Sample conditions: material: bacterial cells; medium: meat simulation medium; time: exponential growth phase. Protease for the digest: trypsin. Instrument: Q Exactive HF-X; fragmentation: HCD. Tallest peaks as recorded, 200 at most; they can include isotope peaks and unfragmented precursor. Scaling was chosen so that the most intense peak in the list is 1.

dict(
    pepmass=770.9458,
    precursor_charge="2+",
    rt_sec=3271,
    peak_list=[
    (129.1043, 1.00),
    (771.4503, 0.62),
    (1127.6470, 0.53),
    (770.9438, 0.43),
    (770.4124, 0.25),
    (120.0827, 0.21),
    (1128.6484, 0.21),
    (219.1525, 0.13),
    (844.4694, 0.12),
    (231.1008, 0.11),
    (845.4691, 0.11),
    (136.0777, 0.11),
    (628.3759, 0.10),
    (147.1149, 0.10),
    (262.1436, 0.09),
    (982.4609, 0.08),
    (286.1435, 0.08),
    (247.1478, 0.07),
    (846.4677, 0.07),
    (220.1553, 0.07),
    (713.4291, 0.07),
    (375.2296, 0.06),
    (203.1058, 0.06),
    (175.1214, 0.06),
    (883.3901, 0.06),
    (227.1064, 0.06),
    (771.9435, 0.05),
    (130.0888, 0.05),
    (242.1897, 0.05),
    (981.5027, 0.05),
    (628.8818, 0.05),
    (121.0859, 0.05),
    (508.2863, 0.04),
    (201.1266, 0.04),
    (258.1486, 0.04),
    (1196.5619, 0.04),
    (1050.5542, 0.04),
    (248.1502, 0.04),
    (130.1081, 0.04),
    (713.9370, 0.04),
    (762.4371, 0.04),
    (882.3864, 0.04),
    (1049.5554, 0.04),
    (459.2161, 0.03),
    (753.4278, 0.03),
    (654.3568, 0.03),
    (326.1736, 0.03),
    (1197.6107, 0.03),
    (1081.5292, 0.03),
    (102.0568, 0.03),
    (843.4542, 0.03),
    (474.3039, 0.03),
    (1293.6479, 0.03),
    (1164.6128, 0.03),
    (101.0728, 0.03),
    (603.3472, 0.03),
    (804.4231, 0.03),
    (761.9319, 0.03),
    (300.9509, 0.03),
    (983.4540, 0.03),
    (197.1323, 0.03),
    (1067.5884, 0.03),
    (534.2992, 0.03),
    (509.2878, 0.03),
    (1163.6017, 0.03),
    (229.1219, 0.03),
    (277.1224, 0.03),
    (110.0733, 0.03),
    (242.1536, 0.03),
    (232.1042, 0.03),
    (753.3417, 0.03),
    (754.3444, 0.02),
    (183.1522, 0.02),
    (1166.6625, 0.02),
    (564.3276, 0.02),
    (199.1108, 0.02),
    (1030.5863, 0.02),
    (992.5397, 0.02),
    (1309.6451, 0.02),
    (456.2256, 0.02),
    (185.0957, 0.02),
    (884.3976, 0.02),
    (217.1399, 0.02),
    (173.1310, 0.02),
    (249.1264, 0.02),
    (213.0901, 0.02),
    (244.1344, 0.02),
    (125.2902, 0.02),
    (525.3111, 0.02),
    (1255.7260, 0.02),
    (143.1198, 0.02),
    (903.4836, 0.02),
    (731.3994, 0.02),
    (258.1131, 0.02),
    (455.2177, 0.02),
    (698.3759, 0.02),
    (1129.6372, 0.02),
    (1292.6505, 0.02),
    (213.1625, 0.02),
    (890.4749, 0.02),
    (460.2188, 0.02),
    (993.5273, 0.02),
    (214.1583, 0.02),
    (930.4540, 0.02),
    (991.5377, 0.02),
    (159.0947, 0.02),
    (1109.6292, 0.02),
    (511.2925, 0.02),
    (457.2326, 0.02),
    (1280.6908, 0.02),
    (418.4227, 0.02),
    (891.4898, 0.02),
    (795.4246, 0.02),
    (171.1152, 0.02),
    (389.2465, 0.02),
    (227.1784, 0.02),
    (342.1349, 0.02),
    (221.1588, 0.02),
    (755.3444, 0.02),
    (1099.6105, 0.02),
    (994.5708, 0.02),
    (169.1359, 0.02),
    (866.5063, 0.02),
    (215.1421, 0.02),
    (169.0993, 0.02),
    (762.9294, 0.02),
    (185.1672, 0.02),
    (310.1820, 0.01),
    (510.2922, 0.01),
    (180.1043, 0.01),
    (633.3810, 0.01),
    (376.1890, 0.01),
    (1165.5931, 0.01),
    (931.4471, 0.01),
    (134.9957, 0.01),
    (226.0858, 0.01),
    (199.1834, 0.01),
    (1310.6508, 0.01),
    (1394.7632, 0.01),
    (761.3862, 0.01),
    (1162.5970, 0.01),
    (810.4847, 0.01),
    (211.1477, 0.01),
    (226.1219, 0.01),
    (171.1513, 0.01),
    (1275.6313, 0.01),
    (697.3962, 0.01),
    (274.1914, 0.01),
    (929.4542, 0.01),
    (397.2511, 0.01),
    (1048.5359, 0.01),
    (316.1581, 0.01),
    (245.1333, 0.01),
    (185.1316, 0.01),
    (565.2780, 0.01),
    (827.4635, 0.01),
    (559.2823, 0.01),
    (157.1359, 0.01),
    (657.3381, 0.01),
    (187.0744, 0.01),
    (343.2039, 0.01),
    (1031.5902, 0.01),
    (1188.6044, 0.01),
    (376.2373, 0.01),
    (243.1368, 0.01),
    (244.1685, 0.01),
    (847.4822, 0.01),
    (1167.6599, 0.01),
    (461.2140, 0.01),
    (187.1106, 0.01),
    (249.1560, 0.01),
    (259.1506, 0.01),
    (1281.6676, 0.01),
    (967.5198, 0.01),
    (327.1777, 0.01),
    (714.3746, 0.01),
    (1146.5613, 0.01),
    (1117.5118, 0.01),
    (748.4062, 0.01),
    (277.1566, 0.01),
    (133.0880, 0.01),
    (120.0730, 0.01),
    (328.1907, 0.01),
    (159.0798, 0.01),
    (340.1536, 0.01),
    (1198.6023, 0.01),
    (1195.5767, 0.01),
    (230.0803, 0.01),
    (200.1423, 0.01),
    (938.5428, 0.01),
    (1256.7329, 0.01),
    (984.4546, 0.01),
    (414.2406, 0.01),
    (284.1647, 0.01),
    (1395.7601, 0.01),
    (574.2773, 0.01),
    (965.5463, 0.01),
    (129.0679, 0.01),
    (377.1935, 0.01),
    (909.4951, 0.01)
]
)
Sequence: DGLKPSVLQEVLDK
Reliability: 0.99
Modified residues: none | Chemical formula: C68H117N17O23 | Calculated mass: 1539.8508 Da | Precursor error: +17.0 ppm | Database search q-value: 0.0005 | Organism: Brochothrix thermosphacta | Neutral mass: 1539.877 Da
Matched peaks:
imm(Q)	101.0728
imm(E)	102.0568
y1-H2O	129.1043
y1-NH3	130.0888
y1-H2O 13C	130.1081
y1	147.1149
y2-H2O	244.1344
a3	258.1486
a3 13C	259.1506
y2	262.1436
int. PSV	284.1647
b3	286.1435
int. VLD	328.1907
y3	375.2296
int. PSVL	397.2511
b4	414.2406
int. EVLD	457.2326
y4	474.3039
b5	511.2925
int. PSVLQ	525.3111
b10^2	534.2992
y10^2	564.3276
y5	603.3472
y11^2	628.3759
y11^2 13C	628.8818
int. PSVLQE	654.3568
b7	697.3962
y13^2	713.4291
y13^2 13C	713.9370
y6-NH3	714.3746
y6	731.3994
p-H2O^2	761.9319
p-NH3^2	762.4371
p^2	770.9438
p^2 13C	771.4503
b8	810.4847
y7-NH3	827.4635
b9	938.5428
y9	1030.5863
y9 13C	1031.5902
b10-NH3	1050.5542
b10	1067.5884
y10-H2O	1109.6292
y10	1127.6470
y10 13C	1128.6484
b11	1166.6625
b11 13C	1167.6599
b13	1394.7632
b13 13C	1395.7601